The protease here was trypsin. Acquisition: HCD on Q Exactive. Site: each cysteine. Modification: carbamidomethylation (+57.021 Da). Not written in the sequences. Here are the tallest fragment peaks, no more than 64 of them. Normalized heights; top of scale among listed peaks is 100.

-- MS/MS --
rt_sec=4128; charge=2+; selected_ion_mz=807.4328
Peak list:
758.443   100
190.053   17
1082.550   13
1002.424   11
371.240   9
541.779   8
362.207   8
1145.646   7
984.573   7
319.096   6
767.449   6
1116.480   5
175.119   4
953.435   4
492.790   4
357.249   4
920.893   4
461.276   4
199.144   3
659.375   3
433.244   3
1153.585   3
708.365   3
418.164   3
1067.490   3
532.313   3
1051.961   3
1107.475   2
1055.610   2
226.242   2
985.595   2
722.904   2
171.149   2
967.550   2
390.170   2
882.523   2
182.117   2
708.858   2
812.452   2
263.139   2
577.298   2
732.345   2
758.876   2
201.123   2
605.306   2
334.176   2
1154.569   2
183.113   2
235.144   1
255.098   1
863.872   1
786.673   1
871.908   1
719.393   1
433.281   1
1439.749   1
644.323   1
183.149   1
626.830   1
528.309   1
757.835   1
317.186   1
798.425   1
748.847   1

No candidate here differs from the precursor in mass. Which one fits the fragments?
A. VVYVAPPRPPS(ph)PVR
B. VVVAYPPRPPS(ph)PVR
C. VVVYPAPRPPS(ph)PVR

The answer is VVYVAPPRPPS(ph)PVR, option A. Matching b and y ions: 15 for A, 10 for B and 10 for C.

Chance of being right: 99%
Fragment annotation:
- 175.119: y1
- 371.240: y3
- 732.345: y6
- 1082.550: y9
- 541.779: y9 2+
- 1153.585: y10
- 577.298: y10 2+
- 626.830: y11 2+
- 708.365: y12 2+
- 199.144: b2
- 362.207: b3
- 461.276: b4
- 532.313: b5
- 882.523: b8
- 1439.749: b13
- 984.573: y9-H3PO4
- 492.790: y9-H3PO4 2+
- 1055.610: y10-H3PO4
- 528.309: y10-H3PO4 2+
- 659.375: y12-H3PO4 2+
- 1145.646: b11-H3PO4
- 171.149: a2
- 433.281: a4
- 758.443: p-H3PO4 2+
- 798.425: p-H2O 2+
- 235.144: internal VY-CO
- 263.139: internal VY
- 334.176: internal YVA
- 433.244: internal VYVA